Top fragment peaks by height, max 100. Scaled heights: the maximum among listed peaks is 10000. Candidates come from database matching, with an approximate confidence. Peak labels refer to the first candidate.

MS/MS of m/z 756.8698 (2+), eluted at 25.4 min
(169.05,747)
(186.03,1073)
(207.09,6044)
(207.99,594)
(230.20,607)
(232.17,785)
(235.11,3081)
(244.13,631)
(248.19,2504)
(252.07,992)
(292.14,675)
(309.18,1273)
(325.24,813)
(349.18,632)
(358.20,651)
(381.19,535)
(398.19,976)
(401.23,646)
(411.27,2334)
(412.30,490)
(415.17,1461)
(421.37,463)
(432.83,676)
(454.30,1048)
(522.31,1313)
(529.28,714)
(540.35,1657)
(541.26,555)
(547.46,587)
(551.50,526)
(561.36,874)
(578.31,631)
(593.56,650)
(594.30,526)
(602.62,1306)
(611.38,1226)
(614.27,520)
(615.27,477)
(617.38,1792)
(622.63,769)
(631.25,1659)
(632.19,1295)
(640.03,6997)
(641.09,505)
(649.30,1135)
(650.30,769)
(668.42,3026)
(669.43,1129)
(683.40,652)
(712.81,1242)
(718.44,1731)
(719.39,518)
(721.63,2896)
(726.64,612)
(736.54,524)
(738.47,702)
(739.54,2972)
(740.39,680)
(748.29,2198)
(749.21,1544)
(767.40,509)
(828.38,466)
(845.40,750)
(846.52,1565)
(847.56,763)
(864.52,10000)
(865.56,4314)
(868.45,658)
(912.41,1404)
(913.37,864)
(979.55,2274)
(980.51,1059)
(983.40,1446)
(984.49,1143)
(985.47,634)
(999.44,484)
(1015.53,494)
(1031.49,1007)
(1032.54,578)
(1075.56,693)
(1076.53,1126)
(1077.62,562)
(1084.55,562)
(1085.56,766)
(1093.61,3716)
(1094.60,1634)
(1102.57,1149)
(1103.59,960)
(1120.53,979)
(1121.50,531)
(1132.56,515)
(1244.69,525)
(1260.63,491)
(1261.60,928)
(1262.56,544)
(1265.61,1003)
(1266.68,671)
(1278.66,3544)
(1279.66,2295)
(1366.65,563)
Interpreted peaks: [(207.09, "a2"), (230.20, "y2-H2O"), (235.11, "b2"), (248.19, "y2"), (292.14, "b3"), (411.27, "y3"), (412.30, "y3 iso1"), (432.83, "y7²⁺"), (522.31, "y4-H2O"), (540.35, "y4"), (541.26, "y4 iso1"), (547.46, "y9²⁺"), (611.38, "y10²⁺"), (631.25, "b6-H2O"), (640.03, "y11²⁺"), (649.30, "b6"), (668.42, "y5"), (669.43, "y5 iso1"), (721.63, "y12²⁺"), (767.40, "y6"), (828.38, "b8-NH3"), (845.40, "b8"), (846.52, "y7-H2O"), (864.52, "y7"), (865.56, "y7 iso1"), (979.55, "y8"), (980.51, "y8 iso1"), (1075.56, "y9-H2O"), (1076.53, "y9-NH3"), (1077.62, "y9-NH3 iso1"), (1084.55, "b10-H2O"), (1085.56, "b10-NH3"), (1093.61, "y9"), (1094.60, "y9 iso1"), (1102.57, "b10"), (1103.59, "b10 iso1"), (1260.63, "y11-H2O"), (1261.60, "y11-NH3"), (1262.56, "y11-NH3 iso1"), (1265.61, "b11"), (1266.68, "b11 iso1"), (1278.66, "y11"), (1279.66, "y11 iso1"), (1366.65, "b12")]
What it could be: {"AYGQNDPVKEYTK": 0.99}
Chemical formula: C67H101N17O23
Share of listed intensity explained: 62%
Precursor neutral mass: 1511.725 Da
Residues the ladder does not order: none

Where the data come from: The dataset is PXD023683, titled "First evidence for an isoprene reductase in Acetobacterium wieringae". Conditions of this sample: organism: enrichment culture (Acetobacterium wieringae and Comamonas sp.); material: cells; medium: H2/bicarbonate minimal medium; treatment: no isoprene; time: 10 days. Enzyme: trypsin. Run on Orbitrap Fusion Lumos, fragmented with HCD. Fragment tolerance: 0.5 m/z.